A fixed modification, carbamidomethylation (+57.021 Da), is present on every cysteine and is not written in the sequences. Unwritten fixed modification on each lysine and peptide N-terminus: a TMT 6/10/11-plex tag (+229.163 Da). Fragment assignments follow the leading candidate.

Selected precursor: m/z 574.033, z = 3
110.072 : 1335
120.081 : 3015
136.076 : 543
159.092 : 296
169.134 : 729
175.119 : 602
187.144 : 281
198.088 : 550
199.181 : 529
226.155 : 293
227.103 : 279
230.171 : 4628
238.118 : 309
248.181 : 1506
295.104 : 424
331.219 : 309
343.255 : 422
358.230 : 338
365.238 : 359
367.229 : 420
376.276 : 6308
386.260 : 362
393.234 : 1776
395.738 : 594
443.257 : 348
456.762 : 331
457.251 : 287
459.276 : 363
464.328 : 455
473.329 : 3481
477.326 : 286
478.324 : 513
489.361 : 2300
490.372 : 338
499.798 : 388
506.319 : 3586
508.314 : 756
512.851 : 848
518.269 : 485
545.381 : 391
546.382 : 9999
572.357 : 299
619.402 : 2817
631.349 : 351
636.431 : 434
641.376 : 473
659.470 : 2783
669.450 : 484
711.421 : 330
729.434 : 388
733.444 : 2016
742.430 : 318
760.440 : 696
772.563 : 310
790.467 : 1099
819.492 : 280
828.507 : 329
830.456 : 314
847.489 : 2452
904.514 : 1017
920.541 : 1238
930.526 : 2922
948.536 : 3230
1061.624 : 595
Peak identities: y1 376.276, y2 489.361, y3 546.382, y4 659.470, b1 393.234, b2 506.319, b3 619.402, b4 733.444, b5 790.467, b6 847.489, b7 948.536, b8 1061.624, b6-NH3 830.456, b7-H2O 930.526, a1 365.238, a2 478.324, a6 819.492, a7 920.541, immonium Y 136.076, whole tag 230.171
Call: YILNGGTLLGLK
Confidence: very strong, 99%
PTMs: only the fixed ones
Formula: C75[13C]8H140N16[15N]2O20
Theoretical neutral mass: 1719.0700 Da
Cleavages seen: 11 of 11
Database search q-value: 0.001
From protein: Alpha-2-macroglobulin (A2M, P01023)
Protein positions: 480-491
Taxon: Homo sapiens
Precursor neutral mass: 1719.077 Da
Specificity: one end was not made by the enzyme

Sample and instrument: The sample was prepared from Homo sapiens. Sample details: run type: fraction series; material: synovial tissue; mixed groups: rheumatoid arthritis pools and osteoarthritis pools; extract: high pH reversed-phase peptide fraction. The proteins underwent trypsin digestion. Fragmentation was carried out by HCD, with Q Exactive as the instrument.